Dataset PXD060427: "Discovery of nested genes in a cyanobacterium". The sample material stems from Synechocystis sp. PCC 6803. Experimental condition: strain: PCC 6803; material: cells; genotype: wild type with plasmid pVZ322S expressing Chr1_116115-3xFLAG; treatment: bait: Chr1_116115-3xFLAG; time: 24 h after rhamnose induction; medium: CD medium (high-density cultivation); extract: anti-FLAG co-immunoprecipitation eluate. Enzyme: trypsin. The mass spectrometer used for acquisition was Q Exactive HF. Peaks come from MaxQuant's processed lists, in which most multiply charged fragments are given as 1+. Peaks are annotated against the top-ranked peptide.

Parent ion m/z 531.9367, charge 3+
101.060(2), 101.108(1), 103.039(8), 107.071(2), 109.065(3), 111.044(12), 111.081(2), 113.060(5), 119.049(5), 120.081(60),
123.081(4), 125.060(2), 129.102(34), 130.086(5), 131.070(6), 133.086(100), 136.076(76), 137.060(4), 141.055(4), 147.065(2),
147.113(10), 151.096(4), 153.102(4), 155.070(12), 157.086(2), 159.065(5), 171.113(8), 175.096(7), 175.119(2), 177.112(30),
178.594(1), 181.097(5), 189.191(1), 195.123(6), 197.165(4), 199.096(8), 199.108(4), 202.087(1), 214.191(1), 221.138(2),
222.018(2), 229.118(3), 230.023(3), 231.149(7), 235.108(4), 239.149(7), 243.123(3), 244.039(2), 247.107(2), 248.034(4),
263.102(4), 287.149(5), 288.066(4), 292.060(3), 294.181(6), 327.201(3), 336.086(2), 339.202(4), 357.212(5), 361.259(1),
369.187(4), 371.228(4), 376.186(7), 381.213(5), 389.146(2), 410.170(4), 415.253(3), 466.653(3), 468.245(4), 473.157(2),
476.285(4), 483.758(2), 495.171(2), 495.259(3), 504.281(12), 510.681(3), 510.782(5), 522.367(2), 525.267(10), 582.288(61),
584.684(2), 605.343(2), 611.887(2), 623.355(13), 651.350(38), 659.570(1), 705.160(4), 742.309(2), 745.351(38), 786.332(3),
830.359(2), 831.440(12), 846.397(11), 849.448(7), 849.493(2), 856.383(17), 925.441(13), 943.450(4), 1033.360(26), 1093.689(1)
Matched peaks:
- y1 +K, 147.113
- y2 +F, 294.181
- y3 +S, 381.213
- y4 +S, 468.245
- y5 +G, 525.267
- y6 +G, 582.288
- y7 +Y, 745.351
- y8 +T, 846.397
- y9 +P, 943.450
- b3 +KLD, 357.212
- b4 +F, 504.281
- b5 +F, 651.350
- b7 +PT, 849.448
- y1-18, 129.102
- y1-17, 130.086
- y9-18, 925.441
- b3-18, 339.202
- b7-18, 831.440
- a1, 101.108
- a2, 214.191
- a4, 476.285
- a5, 623.355
- internal PT-28, 171.113
- internal PT-18, 181.097
- internal PT, 199.108
- internal LD, 229.118
- internal SF, 235.108
- internal DF, 263.102
- internal LDF, 376.186
- internal DFF, 410.170
- Imm-F, 120.081
- Imm-Y, 136.076
Top candidate: KLDFFPTYGGSSFK (confidence 99%)
Modifications: none | Elemental formula: C77H108N16O21 | Monoisotopic mass: 1592.7875 Da | Precursor error: +0.5 ppm | Bond coverage: 11 of 13 | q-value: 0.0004 | Species: Synechocystis sp. | Order not fixed by the main ion series: K1-D3